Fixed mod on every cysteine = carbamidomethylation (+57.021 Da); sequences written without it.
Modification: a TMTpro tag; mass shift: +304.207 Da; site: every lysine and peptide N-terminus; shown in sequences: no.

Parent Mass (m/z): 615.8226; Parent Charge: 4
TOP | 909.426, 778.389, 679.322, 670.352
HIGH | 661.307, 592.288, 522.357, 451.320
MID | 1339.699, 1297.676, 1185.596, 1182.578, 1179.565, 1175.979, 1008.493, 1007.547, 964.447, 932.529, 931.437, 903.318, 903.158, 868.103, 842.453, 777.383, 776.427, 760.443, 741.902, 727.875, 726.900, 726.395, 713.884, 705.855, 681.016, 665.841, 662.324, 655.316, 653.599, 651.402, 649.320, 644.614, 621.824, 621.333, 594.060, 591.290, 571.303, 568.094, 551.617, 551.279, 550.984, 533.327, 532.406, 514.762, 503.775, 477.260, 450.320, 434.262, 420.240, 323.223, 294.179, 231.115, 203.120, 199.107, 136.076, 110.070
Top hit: DGDSVMVLPTIPEEEAK with a sodium ion in place of a proton (+21.982 Da); the site is not settled
Probability: 90%
From protein: Peroxiredoxin-6 (PRDX6, P30041)
Protein positions: 183-199
Taxon: Homo sapiens
Neutral mass: 2459.261 Da
Annotated peaks:
  451.320 y1
  522.357 y2
  651.402 y3
  514.762 y6++
  571.303 y7++
  621.824 y8++
  1339.699 y9
  670.352 y9++
  726.900 y10++
  776.427 y11++
  420.240 b1
  477.260 b2
  592.288 b3
  679.322 b4
  778.389 b5
  909.426 b6
  1008.493 b7
  661.307 b4-H2O
  199.107 int(PT)
  203.120 int(VM-CO)
  231.115 int(VM)

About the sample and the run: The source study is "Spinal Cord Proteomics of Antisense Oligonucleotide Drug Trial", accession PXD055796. The analysed material came from Homo sapiens. Recorded for this sample: run type: fraction series; material: spinal cord tissue; extract: high-pH reversed-phase peptide fraction; fraction: 60. Peptides were produced with trypsin as the protease. MS/MS on Orbitrap Astral, fragmentation by HCD.